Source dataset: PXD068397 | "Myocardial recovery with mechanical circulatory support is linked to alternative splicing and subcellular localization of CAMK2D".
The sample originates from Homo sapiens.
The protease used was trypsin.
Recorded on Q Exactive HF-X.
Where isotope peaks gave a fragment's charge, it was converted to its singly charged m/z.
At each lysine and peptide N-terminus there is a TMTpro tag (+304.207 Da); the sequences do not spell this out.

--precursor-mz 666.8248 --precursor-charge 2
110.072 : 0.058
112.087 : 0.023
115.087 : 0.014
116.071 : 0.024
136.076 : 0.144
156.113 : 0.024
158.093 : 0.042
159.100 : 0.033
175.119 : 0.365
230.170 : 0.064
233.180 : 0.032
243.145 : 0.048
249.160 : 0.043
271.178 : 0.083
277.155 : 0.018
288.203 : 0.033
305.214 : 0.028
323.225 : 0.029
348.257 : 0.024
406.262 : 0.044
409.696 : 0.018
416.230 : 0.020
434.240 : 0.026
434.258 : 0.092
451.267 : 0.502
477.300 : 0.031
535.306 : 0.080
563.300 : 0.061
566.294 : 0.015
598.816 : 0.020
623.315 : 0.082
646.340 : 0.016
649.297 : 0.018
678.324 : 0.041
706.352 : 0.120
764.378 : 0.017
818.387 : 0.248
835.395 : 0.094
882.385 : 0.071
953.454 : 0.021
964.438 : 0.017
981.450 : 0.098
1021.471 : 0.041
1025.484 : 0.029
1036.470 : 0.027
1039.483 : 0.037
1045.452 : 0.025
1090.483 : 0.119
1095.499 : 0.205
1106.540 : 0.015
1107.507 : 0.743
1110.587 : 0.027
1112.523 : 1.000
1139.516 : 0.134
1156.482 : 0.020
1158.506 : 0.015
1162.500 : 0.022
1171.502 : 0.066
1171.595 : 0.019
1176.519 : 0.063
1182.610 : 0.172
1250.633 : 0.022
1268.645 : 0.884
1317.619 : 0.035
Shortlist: {"EEM[+15.9949]GDYIR": 0.99}
Modifications: oxidation on M3; Molecular formula: C50[13C]7H90N12[15N]2O20S; Monoisotopic mass: 1331.6352 Da; Explained intensity: 35%; Backbone bonds with an ion: 7 of 7; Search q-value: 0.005; Protein match: Coiled-coil domain-containing protein 93 (CCDC93, Q567U6); Organism: Homo sapiens; Precursor neutral mass: 1331.635 Da; Residues the ladder does not order: none
Assignments:
- imm(R-NH3), 112.09
- imm(Y), 136.08
- y1-NH3, 158.09
- y1, 175.12
- y2-NH3, 271.18
- y2, 288.20
- tag ion, 305.21
- a1, 406.26
- y3-NH3, 434.24
- b1, 434.26
- y3, 451.27
- a2, 535.31
- b2, 563.30
- y4, 566.29
- y5, 623.32
- b3-CH4SO, 646.34
- y6-CH4SO, 706.35
- b5-CH4SO, 818.39
- y7-CH4SO, 835.40
- b5, 882.39
- b6-CH4SO, 981.45
- b6, 1045.45